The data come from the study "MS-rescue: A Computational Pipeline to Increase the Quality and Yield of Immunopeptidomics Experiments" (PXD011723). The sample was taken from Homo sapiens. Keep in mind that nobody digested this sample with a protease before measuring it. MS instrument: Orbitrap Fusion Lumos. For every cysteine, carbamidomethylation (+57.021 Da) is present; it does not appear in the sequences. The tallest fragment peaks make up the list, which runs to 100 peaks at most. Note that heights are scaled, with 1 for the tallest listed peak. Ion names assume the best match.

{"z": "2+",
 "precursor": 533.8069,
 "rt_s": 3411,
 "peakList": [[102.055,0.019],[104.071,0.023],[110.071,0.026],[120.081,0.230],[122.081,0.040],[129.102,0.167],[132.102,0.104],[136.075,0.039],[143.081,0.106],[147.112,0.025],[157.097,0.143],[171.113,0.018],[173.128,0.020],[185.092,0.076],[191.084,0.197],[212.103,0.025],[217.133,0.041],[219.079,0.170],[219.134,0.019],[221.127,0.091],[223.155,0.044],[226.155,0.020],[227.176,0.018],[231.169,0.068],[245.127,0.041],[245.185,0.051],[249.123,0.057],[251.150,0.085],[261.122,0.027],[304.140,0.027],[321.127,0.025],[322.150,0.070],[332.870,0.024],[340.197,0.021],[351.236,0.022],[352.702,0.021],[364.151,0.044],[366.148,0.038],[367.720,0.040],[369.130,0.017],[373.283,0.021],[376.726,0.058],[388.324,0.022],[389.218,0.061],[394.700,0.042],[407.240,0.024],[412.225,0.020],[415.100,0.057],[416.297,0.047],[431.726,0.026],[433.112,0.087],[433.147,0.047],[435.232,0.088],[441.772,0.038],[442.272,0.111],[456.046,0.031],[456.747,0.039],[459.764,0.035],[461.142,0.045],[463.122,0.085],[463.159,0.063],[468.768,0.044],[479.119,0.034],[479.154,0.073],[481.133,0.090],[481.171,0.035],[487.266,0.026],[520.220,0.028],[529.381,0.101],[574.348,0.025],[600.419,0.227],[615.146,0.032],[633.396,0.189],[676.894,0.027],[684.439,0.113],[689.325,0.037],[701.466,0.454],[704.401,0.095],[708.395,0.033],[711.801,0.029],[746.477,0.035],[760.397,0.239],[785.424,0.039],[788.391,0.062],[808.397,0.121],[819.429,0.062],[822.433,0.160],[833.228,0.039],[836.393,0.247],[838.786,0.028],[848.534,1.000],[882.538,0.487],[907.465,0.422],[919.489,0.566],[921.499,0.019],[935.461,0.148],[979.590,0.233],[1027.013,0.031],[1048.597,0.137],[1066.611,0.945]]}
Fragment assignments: y1 +K = 147.112, y3 +LR = 416.297, y4 +I = 529.381, y5 +A = 600.419, y6 +T = 701.466, y6(2+) = 351.236, y7 +F = 848.534, b2 +SM = 219.079, b3 +F = 366.148, y1-18 = 129.102, y6-17 = 684.439, b5-18 = 520.220, a2 = 191.084, p = 1066.611, Imm-F = 120.081
Peptide: SMFTAILRK (confidence 0.99)
Modifications: none
Calculated monoisotopic mass: 1065.6005 Da
Taxon: Homo sapiens
Precursor neutral mass: 1065.599 Da